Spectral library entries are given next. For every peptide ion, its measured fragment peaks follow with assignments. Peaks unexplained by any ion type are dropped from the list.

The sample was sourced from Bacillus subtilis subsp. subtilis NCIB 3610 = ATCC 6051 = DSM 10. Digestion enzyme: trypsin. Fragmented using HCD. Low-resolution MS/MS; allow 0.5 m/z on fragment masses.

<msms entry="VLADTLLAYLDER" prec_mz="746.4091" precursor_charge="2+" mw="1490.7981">
<mz>213.11 256.17 284.06 304.18 399.17 419.26 500.20 532.07 613.18 695.37 766.32 879.33 992.38 1093.44</mz>
<intensity>84 9 25 100 15 18 17 21 15 44 66 47 21 11</intensity>
<assignment>"b2" "a3" "b3" "y2" "b4" "y3" "b5" "y4" "b6" "y5" "y6" "y7" "y8" "y9"</assignment>
</msms>
Match probability: 99%